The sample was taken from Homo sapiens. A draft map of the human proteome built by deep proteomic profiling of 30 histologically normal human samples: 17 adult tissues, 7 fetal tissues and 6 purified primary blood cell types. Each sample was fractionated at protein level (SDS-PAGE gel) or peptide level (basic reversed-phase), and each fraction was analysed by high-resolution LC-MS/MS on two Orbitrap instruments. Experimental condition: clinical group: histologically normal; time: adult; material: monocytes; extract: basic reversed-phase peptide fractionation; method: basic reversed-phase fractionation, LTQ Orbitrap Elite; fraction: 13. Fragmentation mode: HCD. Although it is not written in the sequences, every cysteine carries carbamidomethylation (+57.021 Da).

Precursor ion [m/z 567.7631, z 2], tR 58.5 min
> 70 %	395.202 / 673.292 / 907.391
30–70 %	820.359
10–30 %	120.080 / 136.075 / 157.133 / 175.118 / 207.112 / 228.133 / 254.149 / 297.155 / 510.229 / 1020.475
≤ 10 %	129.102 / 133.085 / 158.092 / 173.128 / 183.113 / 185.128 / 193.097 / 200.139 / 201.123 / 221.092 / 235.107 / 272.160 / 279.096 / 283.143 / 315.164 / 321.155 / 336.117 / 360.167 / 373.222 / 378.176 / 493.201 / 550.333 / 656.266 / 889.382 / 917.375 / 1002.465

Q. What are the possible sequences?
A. [Carbamyl]-ALSFYDGYR, secure

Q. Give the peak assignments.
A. immonium F at 120.080, immonium Y at 136.075, y(1)-NH3+ at 158.092, LS-CO internal at 173.128, y(1)+ at 175.118, LS-H2O internal at 183.113, GY-CO internal at 193.097, a(2)+ at 200.139, LS internal at 201.123, SF-CO internal at 207.112, GY internal at 221.092, b(2)+ at 228.133, SF internal at 235.107, YD internal at 279.096, b(3)-H2O+ at 297.155, b(3)+ at 315.164, y(2)-NH3+ at 321.155, YDG internal at 336.117, y(3)-NH3+ at 378.176, y(3)+ at 395.202, y(4)-NH3+ at 493.201, y(4)+ at 510.229, y(5)-NH3+ at 656.266, y(5)+ at 673.292, y(6)+ at 820.359, y(7)-H2O+ at 889.382, y(7)+ at 907.391, y(8)-H2O+ at 1002.465, y(8)+ at 1020.475

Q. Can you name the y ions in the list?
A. y1, y3, y4, y5, y6, y7 and y8.